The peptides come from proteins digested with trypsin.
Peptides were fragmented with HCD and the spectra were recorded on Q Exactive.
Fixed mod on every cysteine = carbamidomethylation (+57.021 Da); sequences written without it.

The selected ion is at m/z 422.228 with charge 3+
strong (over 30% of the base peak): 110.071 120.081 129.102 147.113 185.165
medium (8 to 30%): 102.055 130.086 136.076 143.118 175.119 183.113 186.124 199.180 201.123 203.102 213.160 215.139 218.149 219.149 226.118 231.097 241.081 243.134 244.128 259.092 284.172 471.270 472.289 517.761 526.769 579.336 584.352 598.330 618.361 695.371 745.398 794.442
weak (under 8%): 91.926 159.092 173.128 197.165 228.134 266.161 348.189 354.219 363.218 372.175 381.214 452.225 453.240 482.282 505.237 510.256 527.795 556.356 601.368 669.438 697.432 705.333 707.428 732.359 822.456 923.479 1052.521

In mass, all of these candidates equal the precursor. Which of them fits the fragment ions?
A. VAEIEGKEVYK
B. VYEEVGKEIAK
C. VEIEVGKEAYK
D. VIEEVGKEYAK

Choose D, VIEEVGKEYAK. Matched b and y ions by option: 1 for A, 2 for B, 7 for C and 11 for D.

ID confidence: 0.90
Ion assignments: E immonium at 102.055, y1-H2O at 129.102, y1-NH3 at 130.086, Y immonium at 136.076, y1 at 147.113, a2 at 185.165, y2-NH3 at 201.123, b2 at 213.160, y2 at 218.149, y6(2+) at 348.189, IEE internal at 372.175, y3 at 381.214, y4 at 510.256, y9-H2O(2+) at 517.761, y9(2+) at 526.769, y6 at 695.371, y7 at 794.442, y8 at 923.479, y9 at 1052.521